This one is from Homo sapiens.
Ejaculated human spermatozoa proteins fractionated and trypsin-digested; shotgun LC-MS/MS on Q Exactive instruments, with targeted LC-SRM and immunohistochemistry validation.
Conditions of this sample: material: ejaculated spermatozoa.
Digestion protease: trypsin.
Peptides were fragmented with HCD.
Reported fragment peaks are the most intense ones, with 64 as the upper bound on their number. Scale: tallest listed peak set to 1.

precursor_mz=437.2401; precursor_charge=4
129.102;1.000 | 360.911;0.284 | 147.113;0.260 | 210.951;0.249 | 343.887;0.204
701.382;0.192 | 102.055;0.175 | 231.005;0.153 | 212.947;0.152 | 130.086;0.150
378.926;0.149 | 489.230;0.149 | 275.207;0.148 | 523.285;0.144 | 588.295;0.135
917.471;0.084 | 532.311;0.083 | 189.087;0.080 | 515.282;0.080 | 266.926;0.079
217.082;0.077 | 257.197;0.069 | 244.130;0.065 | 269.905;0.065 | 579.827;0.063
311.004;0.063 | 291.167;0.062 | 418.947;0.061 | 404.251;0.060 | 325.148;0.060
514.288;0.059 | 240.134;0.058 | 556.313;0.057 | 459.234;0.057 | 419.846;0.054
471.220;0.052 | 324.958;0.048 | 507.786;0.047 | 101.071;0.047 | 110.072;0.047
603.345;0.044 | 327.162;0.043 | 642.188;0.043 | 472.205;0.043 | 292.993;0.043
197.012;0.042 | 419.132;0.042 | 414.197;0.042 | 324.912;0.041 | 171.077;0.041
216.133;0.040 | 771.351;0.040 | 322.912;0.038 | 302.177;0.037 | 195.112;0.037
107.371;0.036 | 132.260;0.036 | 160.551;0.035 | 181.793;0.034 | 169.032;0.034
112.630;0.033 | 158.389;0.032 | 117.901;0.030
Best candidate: KSESGVLKGQEAQEKK
Probability correct: 99%
PTMs: none
Molecular formula: C73H128N22O27
Calculated mass: 1744.9319 Da
Error: -0.4 ppm
Bond coverage: 11 of 15
Protein match: Testis-expressed basic protein 1 (TSBP1, Q5SRN2)
Position in protein: 475-490
Protein's organism: Homo sapiens
Neutral mass: 1744.931 Da
Residues whose order the peaks leave open: K1-S2, E3-G5, G9-Q10
Fragment annotation: 147.113 = y1 | 275.207 = y2 | 404.251 = y3 | 532.311 = y4 | 603.345 = y5 | 302.177 = y5^2 | 917.471 = y8 | 459.234 = y8^2 | 523.285 = y9^2 | 579.827 = y10^2 | 216.133 = b2 | 489.230 = b5 | 588.295 = b6 | 701.382 = b7 | 507.786 = b10^2 | 129.102 = y1-H2O | 130.086 = y1-NH3 | 257.197 = y2-H2O | 515.282 = y4-NH3 | 327.162 = b3-H2O | 414.197 = b4-H2O | 471.220 = b5-H2O | 472.205 = b5-NH3 | 244.130 = internal SGV | 101.071 = imm(Q) | 102.055 = imm(E)